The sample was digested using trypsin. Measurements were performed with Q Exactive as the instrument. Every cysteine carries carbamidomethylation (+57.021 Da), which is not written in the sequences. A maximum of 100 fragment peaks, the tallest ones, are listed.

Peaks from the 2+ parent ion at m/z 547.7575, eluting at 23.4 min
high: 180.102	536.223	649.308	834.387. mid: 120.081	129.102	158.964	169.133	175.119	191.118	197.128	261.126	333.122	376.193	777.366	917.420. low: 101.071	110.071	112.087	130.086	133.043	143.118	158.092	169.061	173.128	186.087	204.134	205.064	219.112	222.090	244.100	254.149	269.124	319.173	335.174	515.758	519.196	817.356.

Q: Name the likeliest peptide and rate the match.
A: {"LM[+15.9949]GQLCGSGR": "99%"}

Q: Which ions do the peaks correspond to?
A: 175.119: y1 | 319.173: y3 | 376.193: y4 | 536.223: y5 | 649.308: y6 | 777.366: y7 | 834.387: y8 | 261.126: b2 | 158.092: y1-NH3 | 519.196: y5-NH3 | 817.356: y8-NH3 | 917.420: y9-CH4SO | 197.128: b2-CH4SO | 254.149: b3-CH4SO | 515.758: parent-CH4SO++ | 186.087: internal-GQ | 205.064: internal-M[+15.9949]G | 333.122: internal-M[+15.9949]GQ | 101.071: immonium Q | 112.087: immonium R-NH3 | 133.043: immonium C(cam)

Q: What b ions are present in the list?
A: b2.